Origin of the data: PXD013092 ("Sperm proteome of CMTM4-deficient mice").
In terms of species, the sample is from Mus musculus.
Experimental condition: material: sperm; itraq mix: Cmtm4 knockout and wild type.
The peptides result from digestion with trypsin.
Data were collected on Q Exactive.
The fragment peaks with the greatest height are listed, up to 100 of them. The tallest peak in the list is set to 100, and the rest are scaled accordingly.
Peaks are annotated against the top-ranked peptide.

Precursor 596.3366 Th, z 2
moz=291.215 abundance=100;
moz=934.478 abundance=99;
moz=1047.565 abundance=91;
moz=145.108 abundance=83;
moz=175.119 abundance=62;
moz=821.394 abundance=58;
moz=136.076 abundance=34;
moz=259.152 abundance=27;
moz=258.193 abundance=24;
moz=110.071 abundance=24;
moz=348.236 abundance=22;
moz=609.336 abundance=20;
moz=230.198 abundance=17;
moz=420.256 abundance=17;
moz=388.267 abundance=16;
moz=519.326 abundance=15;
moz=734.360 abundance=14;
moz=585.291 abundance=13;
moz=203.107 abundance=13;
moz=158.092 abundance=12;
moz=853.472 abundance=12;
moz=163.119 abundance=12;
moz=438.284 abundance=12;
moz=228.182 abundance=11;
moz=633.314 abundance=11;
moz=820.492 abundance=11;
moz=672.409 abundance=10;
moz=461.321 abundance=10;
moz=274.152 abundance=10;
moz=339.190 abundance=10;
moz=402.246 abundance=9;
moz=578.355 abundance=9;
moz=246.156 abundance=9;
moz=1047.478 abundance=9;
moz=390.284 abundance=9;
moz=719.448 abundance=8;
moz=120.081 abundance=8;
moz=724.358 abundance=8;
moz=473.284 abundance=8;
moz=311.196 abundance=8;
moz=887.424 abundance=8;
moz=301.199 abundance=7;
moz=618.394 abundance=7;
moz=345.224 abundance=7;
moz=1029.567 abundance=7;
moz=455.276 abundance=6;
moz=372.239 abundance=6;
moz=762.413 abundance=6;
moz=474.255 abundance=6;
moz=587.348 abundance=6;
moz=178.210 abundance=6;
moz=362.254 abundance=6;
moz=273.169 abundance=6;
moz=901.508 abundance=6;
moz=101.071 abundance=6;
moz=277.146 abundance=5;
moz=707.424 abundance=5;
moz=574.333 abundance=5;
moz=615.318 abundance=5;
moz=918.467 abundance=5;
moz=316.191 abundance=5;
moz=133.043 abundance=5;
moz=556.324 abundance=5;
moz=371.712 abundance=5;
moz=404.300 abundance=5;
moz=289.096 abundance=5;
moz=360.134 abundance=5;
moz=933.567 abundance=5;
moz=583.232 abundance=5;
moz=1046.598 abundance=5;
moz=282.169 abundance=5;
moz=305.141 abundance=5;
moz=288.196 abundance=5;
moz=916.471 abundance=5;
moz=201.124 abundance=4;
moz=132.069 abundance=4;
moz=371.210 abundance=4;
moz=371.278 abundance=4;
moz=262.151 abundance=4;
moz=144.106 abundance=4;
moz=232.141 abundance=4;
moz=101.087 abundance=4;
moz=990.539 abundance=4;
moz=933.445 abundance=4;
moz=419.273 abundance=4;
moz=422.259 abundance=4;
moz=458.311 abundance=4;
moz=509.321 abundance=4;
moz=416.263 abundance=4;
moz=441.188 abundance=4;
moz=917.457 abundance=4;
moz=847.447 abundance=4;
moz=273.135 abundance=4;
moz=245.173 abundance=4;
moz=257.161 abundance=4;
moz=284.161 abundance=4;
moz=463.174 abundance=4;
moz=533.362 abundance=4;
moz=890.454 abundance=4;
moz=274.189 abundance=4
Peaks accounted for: 175.119 y1 +R | 274.189 y2 +V | 345.224 y3 +A | 473.284 y4 +Q | 633.314 y5 +C(cam) | 734.360 y6 +T | 821.394 y7 +S | 934.478 y8 +L | 258.193 b1 +(itraq4)-I | 371.278 b2 +L | 458.311 b3 +S | 847.447 b6 +TC(cam)Q | 158.092 y1-17 | 257.161 y2-17 | 455.276 y4-18 | 916.471 y8-18 | 917.457 y8-17 | 230.198 a1 | 360.134 int C(cam)QA | 101.071 immonium Q | 133.043 immonium C(cam) | 145.108 whole tag
Proposed sequence: (itraq4)-ILSTC(cam)QAVR
Conf.: high, 99%
Runners-up: none found
Modified residues: an iTRAQ 4-plex tag on the N-terminus and carbamidomethylation on C5
Molecular formula: C47[13C]3H90N15[15N]O15S
Theoretical neutral mass: 1190.6563 Da
Intensity explained: 36%
Bonds covered: 8 of 8
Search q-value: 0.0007
Precursor neutral mass: 1190.659 Da
Termini: one end was not made by the enzyme
Stretches of unproven order: none